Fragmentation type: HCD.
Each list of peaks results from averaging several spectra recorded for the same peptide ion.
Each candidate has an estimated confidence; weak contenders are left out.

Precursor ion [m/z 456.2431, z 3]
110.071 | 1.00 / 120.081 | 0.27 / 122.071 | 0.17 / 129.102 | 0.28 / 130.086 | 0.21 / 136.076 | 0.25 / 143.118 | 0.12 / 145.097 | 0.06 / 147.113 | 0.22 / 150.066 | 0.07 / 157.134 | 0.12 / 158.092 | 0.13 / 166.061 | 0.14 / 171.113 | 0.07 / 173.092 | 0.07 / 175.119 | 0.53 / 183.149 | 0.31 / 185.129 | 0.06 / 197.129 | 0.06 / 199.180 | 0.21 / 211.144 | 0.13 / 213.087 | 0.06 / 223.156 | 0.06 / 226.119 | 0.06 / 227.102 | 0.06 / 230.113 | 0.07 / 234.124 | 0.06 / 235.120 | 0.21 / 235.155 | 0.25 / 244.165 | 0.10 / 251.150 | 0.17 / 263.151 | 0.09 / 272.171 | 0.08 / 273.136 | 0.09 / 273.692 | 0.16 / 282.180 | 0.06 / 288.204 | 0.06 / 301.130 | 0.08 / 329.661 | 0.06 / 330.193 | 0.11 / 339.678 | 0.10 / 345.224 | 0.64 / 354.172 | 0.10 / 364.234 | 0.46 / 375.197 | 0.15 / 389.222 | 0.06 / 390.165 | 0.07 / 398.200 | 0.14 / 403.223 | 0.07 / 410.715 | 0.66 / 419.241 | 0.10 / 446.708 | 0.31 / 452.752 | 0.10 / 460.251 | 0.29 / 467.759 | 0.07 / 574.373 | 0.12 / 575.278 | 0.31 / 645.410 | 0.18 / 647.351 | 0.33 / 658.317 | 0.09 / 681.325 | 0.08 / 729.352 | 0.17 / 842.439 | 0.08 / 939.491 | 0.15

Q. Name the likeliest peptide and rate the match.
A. LIHPIAM(ox)DDGLR
Est. probability: 0.98

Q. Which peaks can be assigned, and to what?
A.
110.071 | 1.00 [Imm-H] / 120.081 | 0.27 [unknown] / 122.071 | 0.17 [unknown] / 129.102 | 0.28 [unknown] / 130.086 | 0.21 [unknown] / 136.076 | 0.25 [unknown] / 143.118 | 0.12 [unknown] / 145.097 | 0.06 [unknown] / 147.113 | 0.22 [unknown] / 150.066 | 0.07 [unknown] / 157.134 | 0.12 [unknown] / 158.092 | 0.13 [y1-NH3] / 166.061 | 0.14 [unknown] / 171.113 | 0.07 [unknown] / 173.092 | 0.07 [unknown] / 175.119 | 0.53 [y1] / 183.149 | 0.31 [unknown] / 185.129 | 0.06 [unknown] / 197.129 | 0.06 [unknown] / 199.180 | 0.21 [a2] / 211.144 | 0.13 [unknown] / 213.087 | 0.06 [unknown] / 223.156 | 0.06 [unknown] / 226.119 | 0.06 [unknown] / 227.102 | 0.06 [unknown] / 230.113 | 0.07 [unknown] / 234.124 | 0.06 [unknown] / 235.120 | 0.21 [unknown] / 235.155 | 0.25 [unknown] / 244.165 | 0.10 [unknown] / 251.150 | 0.17 [unknown] / 263.151 | 0.09 [unknown] / 272.171 | 0.08 [unknown] / 273.136 | 0.09 [unknown] / 273.692 | 0.16 [unknown] / 282.180 | 0.06 [internal PIA] / 288.204 | 0.06 [y2] / 301.130 | 0.08 [unknown] / 329.661 | 0.06 [unknown] / 330.193 | 0.11 [unknown] / 339.678 | 0.10 [unknown] / 345.224 | 0.64 [y3] / 354.172 | 0.10 [unknown] / 364.234 | 0.46 [b3] / 375.197 | 0.15 [unknown] / 389.222 | 0.06 [unknown] / 390.165 | 0.07 [unknown] / 398.200 | 0.14 [unknown] / 403.223 | 0.07 [unknown] / 410.715 | 0.66 [unknown] / 419.241 | 0.10 [internal HPIA] / 446.708 | 0.31 [unknown] / 452.752 | 0.10 [unknown] / 460.251 | 0.29 [y4] / 467.759 | 0.07 [unknown] / 574.373 | 0.12 [b5] / 575.278 | 0.31 [y5] / 645.410 | 0.18 [b6] / 647.351 | 0.33 [unknown] / 658.317 | 0.09 [y6-CH4SO] / 681.325 | 0.08 [unknown] / 729.352 | 0.17 [y7-CH4SO] / 842.439 | 0.08 [y8-CH4SO] / 939.491 | 0.15 [y9-CH4SO]

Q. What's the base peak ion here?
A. m/z 110.071 is identified as Imm-H, representing the immonium ion of histidine.

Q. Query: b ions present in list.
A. b3, b5 and b6.